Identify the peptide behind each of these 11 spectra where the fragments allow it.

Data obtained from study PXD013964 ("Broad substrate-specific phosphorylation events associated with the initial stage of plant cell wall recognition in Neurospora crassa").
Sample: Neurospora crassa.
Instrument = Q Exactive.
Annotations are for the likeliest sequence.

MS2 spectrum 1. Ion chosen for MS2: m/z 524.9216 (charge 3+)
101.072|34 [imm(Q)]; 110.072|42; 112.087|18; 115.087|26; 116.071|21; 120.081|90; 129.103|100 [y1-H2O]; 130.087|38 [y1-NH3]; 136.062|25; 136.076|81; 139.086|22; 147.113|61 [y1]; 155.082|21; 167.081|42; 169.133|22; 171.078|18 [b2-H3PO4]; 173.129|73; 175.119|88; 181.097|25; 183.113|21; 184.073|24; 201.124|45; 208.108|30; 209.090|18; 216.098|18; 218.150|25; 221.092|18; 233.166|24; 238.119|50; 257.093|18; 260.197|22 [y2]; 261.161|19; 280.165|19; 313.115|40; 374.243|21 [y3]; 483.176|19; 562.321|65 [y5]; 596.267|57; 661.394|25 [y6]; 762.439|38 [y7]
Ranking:
1) ST(ph)SQDLVTVSTNLK	uncertain, 40%
2) S(ph)TSQDLVTVSTNLK	outside chance, 35%
3) STS(ph)QDLVTVSTNLK	outside chance, 20%
Positional isomers that this scan does not fully resolve.

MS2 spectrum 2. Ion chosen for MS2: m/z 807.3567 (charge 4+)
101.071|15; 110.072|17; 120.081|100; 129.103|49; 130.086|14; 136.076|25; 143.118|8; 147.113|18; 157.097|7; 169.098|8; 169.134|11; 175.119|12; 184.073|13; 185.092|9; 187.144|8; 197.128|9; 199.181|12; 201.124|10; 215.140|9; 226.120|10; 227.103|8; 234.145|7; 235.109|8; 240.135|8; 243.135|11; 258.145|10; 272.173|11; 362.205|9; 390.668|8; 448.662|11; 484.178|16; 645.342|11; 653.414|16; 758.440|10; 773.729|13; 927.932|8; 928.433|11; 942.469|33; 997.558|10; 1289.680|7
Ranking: not identified

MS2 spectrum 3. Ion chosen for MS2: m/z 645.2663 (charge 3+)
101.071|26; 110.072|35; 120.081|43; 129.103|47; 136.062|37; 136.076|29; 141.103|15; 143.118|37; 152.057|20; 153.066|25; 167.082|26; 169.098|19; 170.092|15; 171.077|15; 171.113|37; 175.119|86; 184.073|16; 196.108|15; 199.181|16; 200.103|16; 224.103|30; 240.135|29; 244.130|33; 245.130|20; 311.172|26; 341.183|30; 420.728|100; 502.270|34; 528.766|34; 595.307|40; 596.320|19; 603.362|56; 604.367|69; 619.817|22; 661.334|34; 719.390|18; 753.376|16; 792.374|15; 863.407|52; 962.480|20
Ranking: no confident match

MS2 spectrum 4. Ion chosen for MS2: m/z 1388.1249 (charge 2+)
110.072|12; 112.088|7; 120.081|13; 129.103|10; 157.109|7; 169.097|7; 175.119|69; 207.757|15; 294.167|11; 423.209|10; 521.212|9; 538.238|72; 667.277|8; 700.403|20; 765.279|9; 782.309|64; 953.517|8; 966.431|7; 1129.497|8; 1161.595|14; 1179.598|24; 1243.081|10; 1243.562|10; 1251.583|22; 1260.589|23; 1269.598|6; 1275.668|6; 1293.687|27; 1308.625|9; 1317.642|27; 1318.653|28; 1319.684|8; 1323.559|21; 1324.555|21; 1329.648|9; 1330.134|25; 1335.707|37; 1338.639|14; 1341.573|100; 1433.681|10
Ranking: no peptide assigned

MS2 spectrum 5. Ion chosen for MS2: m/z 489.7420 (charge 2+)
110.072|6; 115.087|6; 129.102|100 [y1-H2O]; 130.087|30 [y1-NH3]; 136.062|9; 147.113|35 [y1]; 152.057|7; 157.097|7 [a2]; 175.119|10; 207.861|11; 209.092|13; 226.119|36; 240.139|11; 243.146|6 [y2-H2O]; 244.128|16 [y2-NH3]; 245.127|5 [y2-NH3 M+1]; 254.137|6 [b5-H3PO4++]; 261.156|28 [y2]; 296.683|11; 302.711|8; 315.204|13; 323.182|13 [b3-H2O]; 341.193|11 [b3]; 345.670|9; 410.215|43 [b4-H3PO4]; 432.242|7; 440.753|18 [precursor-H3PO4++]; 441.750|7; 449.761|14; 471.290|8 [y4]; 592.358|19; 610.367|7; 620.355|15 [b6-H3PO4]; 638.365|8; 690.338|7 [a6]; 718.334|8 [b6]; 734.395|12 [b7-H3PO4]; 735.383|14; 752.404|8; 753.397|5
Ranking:
1) SPRS(ph)PLNK	probable, 95%

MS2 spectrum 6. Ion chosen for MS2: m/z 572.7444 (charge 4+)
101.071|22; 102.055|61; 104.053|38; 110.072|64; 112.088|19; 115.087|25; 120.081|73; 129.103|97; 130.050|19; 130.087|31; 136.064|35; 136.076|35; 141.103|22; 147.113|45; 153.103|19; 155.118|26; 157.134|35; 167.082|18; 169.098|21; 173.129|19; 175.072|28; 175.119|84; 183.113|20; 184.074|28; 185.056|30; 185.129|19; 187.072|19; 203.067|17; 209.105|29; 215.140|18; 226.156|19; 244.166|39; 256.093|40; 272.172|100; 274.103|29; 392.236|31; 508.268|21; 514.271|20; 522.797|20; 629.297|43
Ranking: unassigned

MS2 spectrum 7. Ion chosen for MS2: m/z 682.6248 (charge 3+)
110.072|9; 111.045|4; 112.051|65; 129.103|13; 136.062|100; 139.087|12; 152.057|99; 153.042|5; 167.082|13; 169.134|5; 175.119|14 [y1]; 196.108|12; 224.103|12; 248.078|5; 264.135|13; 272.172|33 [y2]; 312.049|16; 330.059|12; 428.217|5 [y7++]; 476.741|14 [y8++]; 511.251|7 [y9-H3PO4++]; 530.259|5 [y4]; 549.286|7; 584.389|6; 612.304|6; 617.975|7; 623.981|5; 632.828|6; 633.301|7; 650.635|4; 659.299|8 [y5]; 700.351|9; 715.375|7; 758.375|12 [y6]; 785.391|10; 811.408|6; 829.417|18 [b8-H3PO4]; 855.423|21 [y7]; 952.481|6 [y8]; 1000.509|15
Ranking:
1) S(ph)TSREGTKS(ph)PPVEEEPR	uncertain, 55%
2) STS(ph)REGTKS(ph)PPVEEEPR	outside chance, 20%
3) STSREGT(ph)KS(ph)PPVEEEPR	outside chance, 15%
4) ST(ph)SREGTKS(ph)PPVEEEPR	outside chance, 10%
Positional isomers that this scan does not fully resolve.

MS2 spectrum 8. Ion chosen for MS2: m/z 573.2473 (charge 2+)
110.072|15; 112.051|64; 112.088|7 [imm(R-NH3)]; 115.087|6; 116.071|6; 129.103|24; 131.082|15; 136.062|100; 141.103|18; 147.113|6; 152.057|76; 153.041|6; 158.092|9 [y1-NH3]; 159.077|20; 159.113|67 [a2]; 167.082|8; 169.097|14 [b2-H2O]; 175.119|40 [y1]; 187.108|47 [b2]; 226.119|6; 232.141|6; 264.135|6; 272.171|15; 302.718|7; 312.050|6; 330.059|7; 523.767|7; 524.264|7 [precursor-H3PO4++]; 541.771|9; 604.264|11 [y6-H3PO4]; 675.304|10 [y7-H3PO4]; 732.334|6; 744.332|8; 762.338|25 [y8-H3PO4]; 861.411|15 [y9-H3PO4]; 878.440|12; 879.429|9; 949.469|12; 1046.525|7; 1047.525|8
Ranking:
1) SVVSAS(ph)SASDR	favoured, 65%
2) SVVSASS(ph)ASDR	outside chance, 20%
3) SVVS(ph)ASSASDR	outside chance, 10%
Positional isomers that this scan does not fully resolve.

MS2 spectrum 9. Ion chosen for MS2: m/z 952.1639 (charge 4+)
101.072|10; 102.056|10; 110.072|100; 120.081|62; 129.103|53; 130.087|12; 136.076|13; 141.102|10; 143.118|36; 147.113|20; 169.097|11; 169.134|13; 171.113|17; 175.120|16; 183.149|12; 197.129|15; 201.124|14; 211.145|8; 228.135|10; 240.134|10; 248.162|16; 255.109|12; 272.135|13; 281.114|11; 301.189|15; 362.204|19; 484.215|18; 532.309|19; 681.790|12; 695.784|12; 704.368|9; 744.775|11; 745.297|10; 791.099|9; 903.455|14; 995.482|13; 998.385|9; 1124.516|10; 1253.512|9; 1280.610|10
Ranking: no reliable match

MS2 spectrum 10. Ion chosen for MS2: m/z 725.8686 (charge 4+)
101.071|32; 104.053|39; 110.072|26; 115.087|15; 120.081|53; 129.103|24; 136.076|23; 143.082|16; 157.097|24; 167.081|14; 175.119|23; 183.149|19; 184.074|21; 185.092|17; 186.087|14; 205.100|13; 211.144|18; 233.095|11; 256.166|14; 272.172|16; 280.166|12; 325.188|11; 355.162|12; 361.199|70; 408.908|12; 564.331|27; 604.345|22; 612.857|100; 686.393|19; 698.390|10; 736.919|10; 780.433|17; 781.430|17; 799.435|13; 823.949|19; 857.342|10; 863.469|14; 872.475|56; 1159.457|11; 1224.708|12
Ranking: unknown

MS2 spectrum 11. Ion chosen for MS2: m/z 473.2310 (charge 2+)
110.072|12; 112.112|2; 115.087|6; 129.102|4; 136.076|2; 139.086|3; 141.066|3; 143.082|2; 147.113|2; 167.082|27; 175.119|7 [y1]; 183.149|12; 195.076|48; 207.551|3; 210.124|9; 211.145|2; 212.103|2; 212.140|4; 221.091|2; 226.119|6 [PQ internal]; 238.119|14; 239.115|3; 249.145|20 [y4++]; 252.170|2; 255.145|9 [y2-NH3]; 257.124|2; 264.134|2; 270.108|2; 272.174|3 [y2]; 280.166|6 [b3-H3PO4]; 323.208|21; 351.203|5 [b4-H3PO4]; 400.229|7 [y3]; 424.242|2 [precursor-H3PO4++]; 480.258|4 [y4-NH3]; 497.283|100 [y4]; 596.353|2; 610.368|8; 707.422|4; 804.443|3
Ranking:
1) VT(ph)PAPQPR	secure, 99%